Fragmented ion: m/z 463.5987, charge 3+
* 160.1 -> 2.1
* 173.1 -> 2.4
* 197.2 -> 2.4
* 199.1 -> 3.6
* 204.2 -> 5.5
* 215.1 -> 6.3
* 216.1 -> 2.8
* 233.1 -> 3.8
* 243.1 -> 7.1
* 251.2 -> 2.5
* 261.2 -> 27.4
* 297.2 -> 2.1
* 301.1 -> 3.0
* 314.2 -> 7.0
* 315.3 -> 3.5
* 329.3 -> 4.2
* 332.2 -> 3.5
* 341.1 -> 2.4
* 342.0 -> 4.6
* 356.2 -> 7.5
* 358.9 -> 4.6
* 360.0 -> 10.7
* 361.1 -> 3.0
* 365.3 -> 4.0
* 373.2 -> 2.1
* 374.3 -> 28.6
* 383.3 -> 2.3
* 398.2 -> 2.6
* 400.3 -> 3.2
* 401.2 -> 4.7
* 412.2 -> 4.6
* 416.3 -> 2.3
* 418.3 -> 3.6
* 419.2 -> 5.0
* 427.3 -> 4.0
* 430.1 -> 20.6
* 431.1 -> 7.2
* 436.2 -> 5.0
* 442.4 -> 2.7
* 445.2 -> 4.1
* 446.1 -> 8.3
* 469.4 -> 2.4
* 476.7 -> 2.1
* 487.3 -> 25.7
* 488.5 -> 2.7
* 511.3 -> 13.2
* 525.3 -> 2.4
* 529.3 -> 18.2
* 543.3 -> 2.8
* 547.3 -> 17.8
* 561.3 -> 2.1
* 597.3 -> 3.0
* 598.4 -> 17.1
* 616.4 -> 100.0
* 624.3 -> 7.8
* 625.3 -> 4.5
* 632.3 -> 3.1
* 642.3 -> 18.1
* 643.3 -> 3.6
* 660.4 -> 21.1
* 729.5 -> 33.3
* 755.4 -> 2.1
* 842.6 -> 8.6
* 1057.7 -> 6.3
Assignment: MTVSQIIELIGGK - 0.99
Mods: none | Chemical formula: C61H109N15O19S | Share of listed intensity explained: 68% | Bond coverage: 10 of 12 | Observed mass: 1387.774 Da | Order not fixed by the main ion series: M1-T2, G12-K13
Identified fragments:
m/z 616.4: y_6
m/z 729.5: y_7
m/z 374.3: y_4
m/z 261.2: y_3
m/z 487.3: y_5
m/z 660.4: b_6
m/z 529.3: b_5-18 or y_10^2+
m/z 642.3: b_6-18
m/z 547.3: b_5
m/z 598.4: y_6-18
m/z 842.6: y_8
m/z 243.1: y_3-18
m/z 314.2: b_3-18
m/z 215.1: b_2-18
m/z 1057.7: y_10
m/z 204.2: y_2
m/z 419.2: b_4
m/z 401.2: b_4-18
m/z 365.3: y_7^2+
m/z 233.1: b_2
m/z 332.2: b_3
m/z 488.5: y_5 isotope
m/z 469.4: y_5-18
m/z 755.4: b_7-18

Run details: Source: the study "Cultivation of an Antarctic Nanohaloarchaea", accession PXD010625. Recorded for this sample: run type: fraction series; organism: Candidatus Nanohaloarchaeum antarcticus with Halorubrum lacusprofundi (enrichment co-culture); material: cells (whole cell protein extract); extract: SDS-PAGE gel slice, in-gel trypsin digest; fraction: gel slice 52-95 kDa. Protease used: trypsin. These spectra were measured on Orbitrap Fusion Lumos. Expect fragment mass errors of up to 0.5 m/z.